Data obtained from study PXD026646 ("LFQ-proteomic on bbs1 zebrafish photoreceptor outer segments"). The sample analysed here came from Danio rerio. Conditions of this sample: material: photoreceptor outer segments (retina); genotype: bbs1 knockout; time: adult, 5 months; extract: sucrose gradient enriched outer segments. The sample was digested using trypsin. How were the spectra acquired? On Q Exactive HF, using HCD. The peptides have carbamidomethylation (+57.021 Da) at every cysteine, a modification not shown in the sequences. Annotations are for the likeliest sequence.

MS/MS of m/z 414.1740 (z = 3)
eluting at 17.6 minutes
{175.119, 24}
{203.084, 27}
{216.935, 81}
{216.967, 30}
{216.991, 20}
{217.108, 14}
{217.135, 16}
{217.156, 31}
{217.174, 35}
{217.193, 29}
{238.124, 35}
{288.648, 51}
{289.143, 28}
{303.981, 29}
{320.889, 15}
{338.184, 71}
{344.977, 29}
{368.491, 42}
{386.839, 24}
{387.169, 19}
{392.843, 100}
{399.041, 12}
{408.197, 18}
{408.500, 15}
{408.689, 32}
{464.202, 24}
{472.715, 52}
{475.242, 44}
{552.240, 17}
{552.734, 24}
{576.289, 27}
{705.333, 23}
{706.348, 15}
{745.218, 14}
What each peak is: 175.119 = y1; 338.184 = y2; 475.242 = y3; 238.124 = y3^2+; 576.289 = y4; 288.648 = y4^2+; 705.333 = y5; 408.197 = y6-H2O^2+; 408.689 = y6-NH3^2+; 472.715 = y7-H2O^2+; 392.843 = precursor-CH4SO^3+; 408.500 = precursor-NH3^3+
Peptide call: M[Oxidation]MEQETHYR [more likely than not, 70%]; MM[Oxidation]EQETHYR [less likely, 30%]
Organism: Danio rerio
Observed mass: 1239.500 Da